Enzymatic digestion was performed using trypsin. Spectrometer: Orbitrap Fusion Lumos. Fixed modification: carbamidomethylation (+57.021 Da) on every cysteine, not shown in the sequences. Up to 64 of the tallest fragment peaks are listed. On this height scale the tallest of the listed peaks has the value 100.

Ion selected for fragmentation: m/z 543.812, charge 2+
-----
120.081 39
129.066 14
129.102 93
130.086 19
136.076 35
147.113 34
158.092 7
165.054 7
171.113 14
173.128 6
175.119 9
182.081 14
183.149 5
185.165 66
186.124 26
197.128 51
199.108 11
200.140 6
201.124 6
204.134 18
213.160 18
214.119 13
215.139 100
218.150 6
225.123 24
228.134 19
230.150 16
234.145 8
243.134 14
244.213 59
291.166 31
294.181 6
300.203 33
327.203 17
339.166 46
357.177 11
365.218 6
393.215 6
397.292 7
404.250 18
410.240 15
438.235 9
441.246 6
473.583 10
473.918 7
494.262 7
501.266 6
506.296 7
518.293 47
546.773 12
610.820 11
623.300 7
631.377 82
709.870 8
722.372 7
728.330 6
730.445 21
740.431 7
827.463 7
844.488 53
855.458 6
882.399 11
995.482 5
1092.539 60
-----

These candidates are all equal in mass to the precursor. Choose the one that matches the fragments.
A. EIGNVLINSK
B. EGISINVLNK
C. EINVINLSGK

C, that is, EINVINLSGK.

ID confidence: secure, 99%
What each peak is: y1 at 147.113, y2 at 204.134, y3 at 291.166, y4 at 404.250, y5 at 518.293, y6 at 631.377, y7 at 730.445, y8 at 844.488, b2 at 243.134, b3 at 357.177, y1-18 at 129.102, y1-17 at 130.086, y2-18 at 186.124, y5-17 at 501.266, y8-17 at 827.463, b2-18 at 225.123, b3-18 at 339.166, b4-18 at 438.235, a2 at 215.139, internal INV at 327.203, internal NVIN at 441.246
Probable co-eluting peptide: IVPTKPLCVEEFAK, 3+, precursor 544.30. Ions: b2 at 213.160, y2 at 218.150, y3 at 365.218, y4 at 494.262, y5 at 623.300, y6 at 722.372, y7 at 882.399, y8 at 995.482, y9 at 1092.539